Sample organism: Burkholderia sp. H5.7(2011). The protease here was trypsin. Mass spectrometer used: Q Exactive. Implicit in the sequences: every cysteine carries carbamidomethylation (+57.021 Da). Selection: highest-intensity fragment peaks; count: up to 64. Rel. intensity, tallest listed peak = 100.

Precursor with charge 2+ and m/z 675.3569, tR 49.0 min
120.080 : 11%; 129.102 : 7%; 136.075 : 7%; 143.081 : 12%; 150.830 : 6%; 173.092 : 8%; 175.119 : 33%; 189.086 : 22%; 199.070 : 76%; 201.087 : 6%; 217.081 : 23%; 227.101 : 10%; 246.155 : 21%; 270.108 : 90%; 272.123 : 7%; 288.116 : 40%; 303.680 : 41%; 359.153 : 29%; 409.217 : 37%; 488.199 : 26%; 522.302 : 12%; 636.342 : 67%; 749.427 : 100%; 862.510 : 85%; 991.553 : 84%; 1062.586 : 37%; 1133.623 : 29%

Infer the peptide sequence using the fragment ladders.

The precursor m/z of 675.3569 at charge 2+ translates to a neutral mass of 1348.699 Da.

The y series is read from the C-terminus and starts from water plus a proton (19.018):
y1 175.119: +156.101 = R
y2 246.155: +71.036 = A
y3 409.217: +163.062 = Y
y4 522.302: +113.085 = L/I
y5 636.342: +114.040 = N
y6 749.427: +113.085 = L/I
y7 862.510: +113.083 = L/I
y8 991.553: +129.043 = E
y9 1062.586: +71.033 = A
y10 1133.623: +71.037 = A
From the last y ion up to MH+: 216.08 = a gap (could be D + T, or E + S, in either order)

b-ion series, N-terminus onward, starting at 1.007 (a proton):
b2 217.081: +216.074 = a gap (could be D + T, or E + S, in either order)
b3 288.116: +71.035 = A
b4 359.153: +71.037 = A
b5 488.199: +129.046 = E

Reading, N- to C-terminus: [216.074]AAELLNLYAR (unresolved stretches are given as masses). Mass does not tell L from I, so L stands for either.

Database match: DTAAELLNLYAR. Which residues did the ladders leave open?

Gap 216.074 -> DT (216.075)
Calculated mass 1348.699 Da; observed 1348.699 Da.

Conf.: secure
Peak assignments:
749.427  y6
270.108  b3-H2O
862.510  y7
991.553  y8
199.070  b2-H2O
636.342  y5
288.116  b3
409.217  y3
1062.586  y9
175.119  y1
1133.623  y10
359.153  b4
488.199  b5
217.081  b2
189.086  a2
246.155  y2
522.302  y4
143.081  int. AA
173.092  int. TA
136.075  Imm-Y
272.123  int. AAE
201.087  int. AE